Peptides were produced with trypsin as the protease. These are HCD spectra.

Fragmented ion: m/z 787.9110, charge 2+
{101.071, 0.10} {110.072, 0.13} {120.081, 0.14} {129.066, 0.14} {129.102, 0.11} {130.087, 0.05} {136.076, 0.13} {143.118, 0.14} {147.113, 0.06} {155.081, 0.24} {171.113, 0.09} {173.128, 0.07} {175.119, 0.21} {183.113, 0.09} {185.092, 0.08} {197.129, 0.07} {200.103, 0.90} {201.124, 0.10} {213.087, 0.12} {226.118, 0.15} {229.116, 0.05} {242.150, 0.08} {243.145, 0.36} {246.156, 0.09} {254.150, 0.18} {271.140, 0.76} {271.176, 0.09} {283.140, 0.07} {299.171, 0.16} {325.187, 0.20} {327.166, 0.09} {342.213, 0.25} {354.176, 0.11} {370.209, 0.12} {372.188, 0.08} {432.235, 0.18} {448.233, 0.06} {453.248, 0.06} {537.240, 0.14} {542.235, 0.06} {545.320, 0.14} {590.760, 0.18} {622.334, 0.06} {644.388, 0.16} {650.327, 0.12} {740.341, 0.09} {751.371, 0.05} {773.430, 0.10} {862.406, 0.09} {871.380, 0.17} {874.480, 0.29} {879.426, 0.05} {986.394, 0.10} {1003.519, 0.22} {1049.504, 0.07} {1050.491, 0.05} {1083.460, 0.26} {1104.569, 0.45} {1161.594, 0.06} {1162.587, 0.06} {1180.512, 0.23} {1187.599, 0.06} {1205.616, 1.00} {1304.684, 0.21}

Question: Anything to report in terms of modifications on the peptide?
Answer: No modification to report.

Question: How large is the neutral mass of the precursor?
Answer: 1573.807 Da, found by subtracting 1.00728 from the m/z and multiplying the difference by 2.

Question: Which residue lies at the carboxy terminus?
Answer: Arginine, R.

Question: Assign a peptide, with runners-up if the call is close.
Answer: AGAAVTTETEVIWAR
Confidence: very high, 99%
Alternative assignments: -

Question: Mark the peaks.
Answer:
175.12	y1+
246.16	y2+
432.24	y3+
545.32	y4+
644.39	y5+
773.43	y6+
874.48	y7+
1003.52	y8+
1104.57	y9+
1205.62	y10+
1304.68	y11+
129.07	b2+
200.10	b3+
271.14	b4+
370.21	b5+
1187.60	y10-H2O+
453.25	b6-H2O+
101.07	a2+
243.15	a4+
342.21	a5+
143.12	int. AV-CO
171.11	int. AV
173.13	int. VT-CO
183.11	int. VT-H2O
201.12	int. VT
229.12	int. EV
242.15	int. AAV
299.17	int. GAAV

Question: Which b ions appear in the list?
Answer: b2, b3, b4 and b5.

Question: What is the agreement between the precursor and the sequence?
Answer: Theoretical m/z 787.9123; mass error -1.6 ppm.

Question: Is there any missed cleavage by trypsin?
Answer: No missed sites.